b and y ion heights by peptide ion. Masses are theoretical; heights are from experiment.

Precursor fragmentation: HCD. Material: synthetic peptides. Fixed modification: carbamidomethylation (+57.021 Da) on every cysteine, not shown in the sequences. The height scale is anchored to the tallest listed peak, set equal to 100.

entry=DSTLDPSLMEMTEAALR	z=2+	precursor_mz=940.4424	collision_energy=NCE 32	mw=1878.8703
(175.119 7) (y1)
(203.066 2) (b2)
(288.203 3) (y2)
(304.114 12) (b3)
(359.240 4) (y3)
(417.198 4) (b4)
(430.277 6) (y4)
(532.225 7) (b5)
(559.320 4) (y5)
(660.367 8) (y6)
(674.834 19) (y12²⁺)
(716.310 1) (b7)
(791.408 13) (y7)
(829.394 2) (b8)
(920.451 21) (y8)
(1051.491 30) (y9)
(1164.575 11) (y10)
(1251.607 11) (y11)
(1348.660 100) (y12)
(1463.687 22) (y13)
(1576.771 2) (y14)
//

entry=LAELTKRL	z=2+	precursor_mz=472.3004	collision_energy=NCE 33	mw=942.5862
(132.102 6) (y1)
(185.128 51) (b2)
(259.176 2) (y4²⁺)
(288.203 7) (y2)
(314.171 26) (b3)
(315.719 13) (y5²⁺)
(380.240 25) (y6²⁺)
(406.753 6) (b7²⁺)
(415.758 80) (y7²⁺)
(427.255 1) (b4)
(517.346 64) (y4)
(630.430 68) (y5)
(759.472 100) (y6)
(812.499 3) (b7)
(830.509 63) (y7)
//

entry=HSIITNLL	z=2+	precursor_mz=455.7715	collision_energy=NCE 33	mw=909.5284
(132.102 100) (y1)
(225.098 74) (b2)
(245.186 21) (y2)
(338.182 88) (b3)
(451.266 39) (b4)
(552.314 16) (b5)
(666.357 35) (b6)
(779.441 15) (b7)
//

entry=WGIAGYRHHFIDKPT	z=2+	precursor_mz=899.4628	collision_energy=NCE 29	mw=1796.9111
(217.118 41) (y2)
(244.108 11) (b2)
(345.213 24) (y3)
(357.192 4) (b3)
(428.229 4) (b4)
(460.240 6) (y4)
(539.770 15) (b9²⁺)
(573.324 2) (y5)
(613.304 30) (b10²⁺)
(669.846 19) (b11²⁺)
(720.393 4) (y6)
(721.370 4) (y12²⁺)
(727.360 54) (b12²⁺)
(791.407 100) (b13²⁺)
(804.415 7) (b7)
(806.423 2) (y14²⁺)
(839.934 13) (b14²⁺)
(941.474 11) (b8)
(1078.533 15) (b9)
(1225.601 17) (b10)
(1338.685 9) (b11)
(1441.734 2) (y12)
(1453.712 26) (b12)
(1581.807 9) (b13)
//

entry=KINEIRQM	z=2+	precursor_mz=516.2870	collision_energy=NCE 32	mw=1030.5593
(150.058 2) (y1)
(242.186 6) (b2)
(278.117 2) (y2)
(356.229 1) (b3)
(377.732 2) (b6²⁺)
(434.218 7) (y3)
(441.761 2) (b7²⁺)
(485.272 2) (b4)
(547.302 23) (y4)
(598.356 1) (b5)
(676.345 11) (y5)
(754.457 2) (b6)
(790.388 100) (y6)
(903.472 47) (y7)
//

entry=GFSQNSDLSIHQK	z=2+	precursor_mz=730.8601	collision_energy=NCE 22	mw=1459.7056
(147.113 7) (y1)
(205.097 12) (b2)
(275.171 20) (y2)
(292.129 7) (b3)
(412.230 41) (y3)
(420.188 5) (b4)
(525.314 10) (y4)
(534.231 7) (b5)
(585.299 17) (y10²⁺)
(612.346 25) (y5)
(628.815 100) (y11²⁺)
(702.349 5) (y12²⁺)
(725.430 20) (y6)
(736.290 10) (b7)
(840.457 16) (y7)
(849.374 7) (b8)
(927.489 26) (y8)
(936.406 3) (b9)
(1041.532 36) (y9)
(1049.490 9) (b10)
(1169.591 4) (y10)
(1186.549 20) (b11)
(1256.623 9) (y11)
(1314.607 7) (b12)
//

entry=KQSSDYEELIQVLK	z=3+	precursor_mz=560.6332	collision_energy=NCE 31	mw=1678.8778
(147.113 37) (y1)
(257.161 6) (b2)
(260.197 25) (y2)
(300.708 9) (y5²⁺)
(344.193 5) (b3)
(357.250 3) (y6²⁺)
(359.265 26) (y3)
(419.682 5) (b7²⁺)
(431.225 5) (b4)
(484.204 7) (b8²⁺)
(487.324 54) (y4)
(540.746 5) (b9²⁺)
(546.252 74) (b5)
(600.408 100) (y5)
(709.315 78) (b6)
(710.851 4) (b12²⁺)
(713.492 66) (y6)
(838.358 45) (b7)
(842.535 62) (y7)
(967.400 60) (b8)
(971.577 13) (y8)
(1080.484 21) (b9)
(1193.568 4) (b10)
//